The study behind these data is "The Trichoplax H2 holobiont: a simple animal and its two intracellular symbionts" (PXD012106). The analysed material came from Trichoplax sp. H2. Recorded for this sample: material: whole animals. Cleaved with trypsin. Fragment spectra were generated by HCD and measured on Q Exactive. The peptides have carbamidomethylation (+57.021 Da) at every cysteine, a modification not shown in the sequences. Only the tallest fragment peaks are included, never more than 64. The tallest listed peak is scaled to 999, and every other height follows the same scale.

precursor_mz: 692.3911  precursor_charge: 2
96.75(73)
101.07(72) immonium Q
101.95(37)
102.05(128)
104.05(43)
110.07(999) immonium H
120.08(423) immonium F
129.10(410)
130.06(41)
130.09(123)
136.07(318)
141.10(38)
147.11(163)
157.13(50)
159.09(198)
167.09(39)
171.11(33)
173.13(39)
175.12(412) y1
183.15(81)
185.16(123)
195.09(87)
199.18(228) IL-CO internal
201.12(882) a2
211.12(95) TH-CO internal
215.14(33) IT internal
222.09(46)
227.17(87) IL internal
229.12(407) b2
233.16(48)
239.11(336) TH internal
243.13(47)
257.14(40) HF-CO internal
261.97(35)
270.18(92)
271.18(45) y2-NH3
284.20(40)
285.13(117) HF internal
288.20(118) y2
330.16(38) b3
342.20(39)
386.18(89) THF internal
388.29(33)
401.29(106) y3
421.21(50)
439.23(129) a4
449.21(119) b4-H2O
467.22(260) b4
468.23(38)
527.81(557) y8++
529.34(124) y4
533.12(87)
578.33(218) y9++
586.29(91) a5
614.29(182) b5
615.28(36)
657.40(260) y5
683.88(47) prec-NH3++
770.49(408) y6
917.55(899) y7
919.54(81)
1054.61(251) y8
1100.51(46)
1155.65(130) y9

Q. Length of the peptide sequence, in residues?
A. Its length is 11 residues.

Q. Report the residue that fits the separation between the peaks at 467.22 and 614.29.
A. The peaks are 147.07 apart, matching phenylalanine (F) with residue mass 147.07.

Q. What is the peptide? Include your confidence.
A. DITHFIQQILR
Probability correct: 99%

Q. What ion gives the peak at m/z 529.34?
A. The ion y4 accounts for m/z 529.34: the last 4 residues (QILR), charge 1+.